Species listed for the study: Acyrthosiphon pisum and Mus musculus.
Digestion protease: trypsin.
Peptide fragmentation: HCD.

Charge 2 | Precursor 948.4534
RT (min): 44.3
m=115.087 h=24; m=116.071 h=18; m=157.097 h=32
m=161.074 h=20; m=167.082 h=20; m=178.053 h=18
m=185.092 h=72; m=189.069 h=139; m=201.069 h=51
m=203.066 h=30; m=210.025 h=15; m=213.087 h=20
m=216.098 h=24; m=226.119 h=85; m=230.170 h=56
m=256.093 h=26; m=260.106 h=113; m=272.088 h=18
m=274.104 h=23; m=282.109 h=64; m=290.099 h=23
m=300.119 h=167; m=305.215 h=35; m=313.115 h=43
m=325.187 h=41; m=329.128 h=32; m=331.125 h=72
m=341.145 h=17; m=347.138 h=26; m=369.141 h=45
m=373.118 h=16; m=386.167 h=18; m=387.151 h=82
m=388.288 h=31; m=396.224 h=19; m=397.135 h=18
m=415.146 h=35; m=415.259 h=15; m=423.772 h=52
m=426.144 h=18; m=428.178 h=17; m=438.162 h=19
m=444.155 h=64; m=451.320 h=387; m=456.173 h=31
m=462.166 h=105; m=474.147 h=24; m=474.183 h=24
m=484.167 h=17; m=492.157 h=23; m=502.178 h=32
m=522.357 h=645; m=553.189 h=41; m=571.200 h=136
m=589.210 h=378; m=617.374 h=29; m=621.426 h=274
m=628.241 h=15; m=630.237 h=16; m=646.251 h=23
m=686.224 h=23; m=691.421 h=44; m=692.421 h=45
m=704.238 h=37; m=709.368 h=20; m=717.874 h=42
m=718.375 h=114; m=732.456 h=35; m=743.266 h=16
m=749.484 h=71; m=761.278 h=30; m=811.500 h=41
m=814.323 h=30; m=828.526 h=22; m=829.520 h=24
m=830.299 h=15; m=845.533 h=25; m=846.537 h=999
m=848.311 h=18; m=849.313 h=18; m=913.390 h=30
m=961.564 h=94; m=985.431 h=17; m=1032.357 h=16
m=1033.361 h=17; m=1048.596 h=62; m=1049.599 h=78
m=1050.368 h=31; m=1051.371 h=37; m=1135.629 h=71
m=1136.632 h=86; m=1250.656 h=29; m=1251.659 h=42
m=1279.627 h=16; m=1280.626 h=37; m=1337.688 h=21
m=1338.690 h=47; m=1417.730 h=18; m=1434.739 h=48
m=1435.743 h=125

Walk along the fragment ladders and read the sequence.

The precursor, m/z 948.4534 with charge state 2+, has neutral mass 1894.892 Da.

Reading the y ions from the C-terminus, with water plus a proton (19.018) as the start:
y1 451.320: +432.302 = K(+304.21)
y2 522.357: +71.037 = A
y3 621.426: +99.069 = V
y4 749.484: +128.058 = Q
y5 846.537: +97.053 = P
y6 961.564: +115.027 = D
y7 1048.596: +87.032 = S
y8 1135.629: +87.033 = S
y9 1250.656: +115.027 = D
y10 1337.688: +87.032 = S
y11 1434.739: +97.051 = P
Last y ion to MH+: 461.16 = residues not identified by this step

b ladder (N-terminus first), start = proton (1.007):
b2 189.069: +188.062 = a gap consistent with G + M, or S + T
b3 260.106: +71.037 = A
b4 347.138: +87.032 = S
b5 462.166: +115.028 = D
b7 646.251: +184.085 = a gap consistent with P + S
b8 761.278: +115.027 = D
b9 848.311: +87.033 = S
b11 1050.368: +202.057 = a gap consistent with D + S

Putting the steps together: [gap 188.062]ASDPSDSSDPQVAK[TMTpro]. This is not a full sequence.

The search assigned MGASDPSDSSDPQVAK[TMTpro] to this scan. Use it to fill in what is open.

Gap 188.062 -> MG (188.062)
Total: 1894.890 Da calculated, 1894.892 Da from the precursor.

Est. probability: 0.99
Fragment assignments: int. PS-CO at 157.097; a2 at 161.074; int. PS-H2O at 167.082; int. PS at 185.092; b2 at 189.069; int. SD at 203.066; int. DP at 213.087; int. GAS at 216.098; int. PQ at 226.119; int. ASD-H2O at 256.093; b3 at 260.106; int. SDS-H2O at 272.088; int. ASD at 274.104; int. SDP-H2O at 282.109; int. SDS at 290.099; int. SDP at 300.119; whole tag at 305.215; int. PQV at 325.187; b4-H2O at 329.128; int. GASD at 331.125; int. DPQ at 341.145; b4 at 347.138; int. SDPS at 387.151; int. PQVA at 396.224; int. DPSD at 415.146; int. SDPQ at 428.178; b5-H2O at 444.155; y1 at 451.320; b5 at 462.166; int. PSDSS at 474.183; y2 at 522.357; int. PSDSSD at 589.210; y3 at 621.426; b7-H2O at 628.241; b7 at 646.251; y11^2 at 717.874; y4-NH3 at 732.456; b8-H2O at 743.266; y4 at 749.484; b8 at 761.278; b9-H2O at 830.299; y5 at 846.537; b9 at 848.311; b9 13C at 849.313; y6 at 961.564; b11-H2O at 1032.357; b11-H2O 13C at 1033.361; y7 at 1048.596; y7 13C at 1049.599; b11 at 1050.368; b11 13C at 1051.371; y8 at 1135.629; y8 13C at 1136.632; y9 at 1250.656; y9 13C at 1251.659; y10 at 1337.688; y11 at 1434.739